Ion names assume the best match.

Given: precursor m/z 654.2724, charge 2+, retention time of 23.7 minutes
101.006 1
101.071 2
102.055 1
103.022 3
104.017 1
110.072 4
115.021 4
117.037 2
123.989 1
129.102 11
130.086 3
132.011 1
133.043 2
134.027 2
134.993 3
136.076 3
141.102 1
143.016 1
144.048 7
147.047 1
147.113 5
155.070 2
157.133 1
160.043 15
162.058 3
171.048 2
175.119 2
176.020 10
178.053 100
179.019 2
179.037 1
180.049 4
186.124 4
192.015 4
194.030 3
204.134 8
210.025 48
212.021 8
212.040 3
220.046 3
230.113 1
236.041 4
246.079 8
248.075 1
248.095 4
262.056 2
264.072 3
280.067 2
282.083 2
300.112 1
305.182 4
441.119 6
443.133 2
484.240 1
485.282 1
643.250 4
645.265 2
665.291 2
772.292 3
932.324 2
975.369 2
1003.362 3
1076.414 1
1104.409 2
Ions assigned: y1 +K (147.113), y2 +G (204.134), y3 +T (305.182), y6 +EC(cam)A (665.291), b2 +C(pyrocam)R (300.112), b5 +DID (643.250), b6 +E (772.292), b7 +C(cam) (932.324), b8 +A (1003.362), b9 +T (1104.409), y1-H2O (129.102), y1-NH3 (130.086), y2-H2O (186.124), a8 (975.369), a9 (1076.414), p-H2O++ (645.265), imm(E) (102.055), imm(C(cam)) (133.043)
Leading candidate: C(pyrocam)RDIDEC(cam)ATGK (0.40)
Neutral mass: 1306.530 Da

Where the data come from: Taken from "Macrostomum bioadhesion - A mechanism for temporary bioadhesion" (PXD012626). Source species: Macrostomum lignano. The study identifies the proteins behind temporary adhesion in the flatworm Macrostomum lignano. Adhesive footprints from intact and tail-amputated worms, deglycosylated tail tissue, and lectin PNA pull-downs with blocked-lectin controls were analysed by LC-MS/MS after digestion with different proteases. Sample conditions: strain: DV1; material: adhesive footprints. The digesting enzyme was trypsin. MS/MS on Q Exactive, fragmentation by HCD.